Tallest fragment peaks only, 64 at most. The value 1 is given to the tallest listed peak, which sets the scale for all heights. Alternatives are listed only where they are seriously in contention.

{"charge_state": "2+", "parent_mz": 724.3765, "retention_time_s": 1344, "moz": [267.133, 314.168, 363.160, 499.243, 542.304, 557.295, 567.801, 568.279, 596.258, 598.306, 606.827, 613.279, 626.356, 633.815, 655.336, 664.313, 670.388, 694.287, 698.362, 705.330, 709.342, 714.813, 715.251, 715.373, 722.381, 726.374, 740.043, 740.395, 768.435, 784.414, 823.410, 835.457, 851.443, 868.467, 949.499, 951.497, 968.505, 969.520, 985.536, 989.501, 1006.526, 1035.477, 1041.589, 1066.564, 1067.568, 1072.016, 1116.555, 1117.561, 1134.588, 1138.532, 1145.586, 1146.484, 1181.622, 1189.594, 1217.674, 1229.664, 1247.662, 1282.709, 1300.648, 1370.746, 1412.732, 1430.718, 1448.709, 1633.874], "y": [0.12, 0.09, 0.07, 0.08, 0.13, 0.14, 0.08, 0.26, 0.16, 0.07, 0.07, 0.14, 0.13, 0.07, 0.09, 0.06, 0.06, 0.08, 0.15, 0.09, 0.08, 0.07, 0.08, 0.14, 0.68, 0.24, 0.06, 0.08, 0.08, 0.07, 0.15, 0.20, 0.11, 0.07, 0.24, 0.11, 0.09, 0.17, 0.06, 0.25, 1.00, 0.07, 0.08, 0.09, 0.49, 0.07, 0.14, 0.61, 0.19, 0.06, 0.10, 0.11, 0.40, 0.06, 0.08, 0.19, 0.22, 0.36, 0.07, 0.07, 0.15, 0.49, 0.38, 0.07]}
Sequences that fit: {"AEIQGNINKVNTF": "99%"}
Formula: C63H102N18O21; Calculated mass: 1446.7467 Da; Error: -5.7 ppm; Matched intensity: 57%; Bond coverage: 9 of 12; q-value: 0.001; Source protein: Ras GTPase-activating-like protein IQGAP1 (IQGAP1, P46940); Protein positions: 294-306; Precursor neutral mass: 1446.738 Da
Ion assignments:
  267.133 y2
  314.168 b3
  363.160 y3-H2O
  499.243 b5
  567.801 y10 2+
  596.258 b6-NH3
  613.279 b6
  709.342 b7-NH3
  715.373 precursor-H2O 2+
  722.381 y6
  726.374 b7
  823.410 b8-NH3
  835.457 y7
  949.499 y8
  951.497 b9-NH3
  968.505 b9
  989.501 y9-NH3
  1006.526 y9
  1067.568 b10
  1116.555 y10-H2O
  1117.561 y10-NH3
  1134.588 y10
  1181.622 b11
  1229.664 y11-H2O
  1247.662 y11

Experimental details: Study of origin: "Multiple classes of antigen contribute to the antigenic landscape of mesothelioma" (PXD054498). This one is from Homo sapiens. Recorded for this sample: material: pleural effusion cells; clinical group: epithelioid malignant pleural mesothelioma; extract: HLA class I peptides (W6/32 immunoprecipitation). A protease was not used on the sample before the peptides were measured. For these measurements the instrument was Bruker Daltonics timsTOF series.